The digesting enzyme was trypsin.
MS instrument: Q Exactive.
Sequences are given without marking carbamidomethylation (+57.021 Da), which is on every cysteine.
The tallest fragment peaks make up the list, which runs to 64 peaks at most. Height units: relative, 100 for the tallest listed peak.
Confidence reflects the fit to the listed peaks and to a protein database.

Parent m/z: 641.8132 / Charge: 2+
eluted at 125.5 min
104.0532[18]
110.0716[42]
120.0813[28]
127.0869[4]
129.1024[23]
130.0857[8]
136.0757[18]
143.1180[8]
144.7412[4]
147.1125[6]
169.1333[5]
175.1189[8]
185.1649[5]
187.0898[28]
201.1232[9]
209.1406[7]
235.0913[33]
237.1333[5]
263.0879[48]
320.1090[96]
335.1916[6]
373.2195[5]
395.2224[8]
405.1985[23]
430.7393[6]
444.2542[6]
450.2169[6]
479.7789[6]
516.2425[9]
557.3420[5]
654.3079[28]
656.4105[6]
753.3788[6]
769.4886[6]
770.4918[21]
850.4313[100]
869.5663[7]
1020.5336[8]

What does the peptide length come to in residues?
The peptide has 12 residues.

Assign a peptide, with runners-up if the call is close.
1. MMGIPVGFDSTK (prob. 0.99)

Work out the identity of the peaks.
mz,ion
104.05,imm(M)
120.08,imm(F)
129.10,y1-H2O
130.09,y1-NH3
147.11,y1
235.09,a2
263.09,b2
320.11,b3
335.19,y3
450.22,y4
516.24,int(PVGFD)
654.31,y6
753.38,y7
850.43,y8
1020.53,y10

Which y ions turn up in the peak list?
y1, y3, y4, y6, y7, y8 and y10.

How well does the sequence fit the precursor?
The m/z calculates to 641.8121, so the error is +1.6 ppm.